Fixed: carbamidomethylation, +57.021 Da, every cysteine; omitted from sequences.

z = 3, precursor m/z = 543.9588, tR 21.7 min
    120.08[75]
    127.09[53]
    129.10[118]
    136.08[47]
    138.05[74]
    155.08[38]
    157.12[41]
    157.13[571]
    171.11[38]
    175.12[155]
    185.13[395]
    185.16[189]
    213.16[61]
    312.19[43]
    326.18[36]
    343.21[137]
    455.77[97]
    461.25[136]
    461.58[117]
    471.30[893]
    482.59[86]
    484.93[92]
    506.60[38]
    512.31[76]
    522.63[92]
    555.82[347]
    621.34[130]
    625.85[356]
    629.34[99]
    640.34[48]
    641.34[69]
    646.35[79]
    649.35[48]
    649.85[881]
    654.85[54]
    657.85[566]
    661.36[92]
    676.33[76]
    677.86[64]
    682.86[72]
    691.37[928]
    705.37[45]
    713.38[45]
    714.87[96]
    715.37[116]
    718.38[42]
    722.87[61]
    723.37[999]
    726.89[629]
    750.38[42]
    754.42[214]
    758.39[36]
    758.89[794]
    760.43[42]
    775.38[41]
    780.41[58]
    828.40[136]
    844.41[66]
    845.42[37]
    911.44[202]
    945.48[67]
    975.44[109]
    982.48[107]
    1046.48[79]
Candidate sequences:
1) LAM[Oxidation]GMSLRPADKPAR	50%
2) LAMGM[Oxidation]SLRPADKPAR	45%
Organism: Anaerostipes caccae
Explained peaks (first sequence): 157.13 (a2+), 175.12 (y1+), 185.13 (b2+), 326.18 (y3-NH3+), 343.21 (y3+), 455.77 (y8++), 471.30 (y4+), 482.59 (y13+++), 512.31 (y9++), 522.63 (prec-CH4SO+++), 555.82 (y10++), 621.34 (y11++), 640.34 (y6-NH3+), 641.34 (y12-NH3++), 649.85 (y12++), 691.37 (y13-CH4SO++), 714.87 (y13-NH3++), 715.37 (y13-NH3++ iso1), 723.37 (y13++), 726.89 (y14-CH4SO++), 750.38 (y14-NH3++), 754.42 (y7+), 758.89 (y14++)

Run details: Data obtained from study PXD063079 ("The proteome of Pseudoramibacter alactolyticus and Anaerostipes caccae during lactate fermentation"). The study's record names Anaerostipes caccae and Pseudoramibacter alactolyticus. Proteins were digested with trypsin. These are HCD spectra acquired on Q Exactive.